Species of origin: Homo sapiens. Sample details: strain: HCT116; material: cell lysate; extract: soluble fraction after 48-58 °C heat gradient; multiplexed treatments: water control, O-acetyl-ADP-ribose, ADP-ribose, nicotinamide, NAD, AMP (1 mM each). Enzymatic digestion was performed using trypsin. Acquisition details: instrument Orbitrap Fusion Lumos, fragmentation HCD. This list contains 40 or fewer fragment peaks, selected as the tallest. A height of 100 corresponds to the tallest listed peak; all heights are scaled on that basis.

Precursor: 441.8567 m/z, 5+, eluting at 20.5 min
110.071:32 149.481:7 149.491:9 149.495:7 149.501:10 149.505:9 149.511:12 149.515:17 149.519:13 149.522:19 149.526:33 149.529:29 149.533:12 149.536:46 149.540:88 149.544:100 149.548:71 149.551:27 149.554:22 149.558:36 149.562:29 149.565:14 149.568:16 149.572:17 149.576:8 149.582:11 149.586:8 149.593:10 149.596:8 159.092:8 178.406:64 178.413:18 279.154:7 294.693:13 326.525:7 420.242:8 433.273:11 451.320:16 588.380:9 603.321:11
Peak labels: y1 at 451.32; y2 at 588.38; y2(2+) at 294.69; b1 at 433.27; b8(2+) at 603.32; Imm-H at 110.07; Imm-W at 159.09
Top hit: (tmtpro)-QLHGQHEAWLIHK(tmtpro)
Estimated probability: 0.40
Alternatives: none of these - 0.60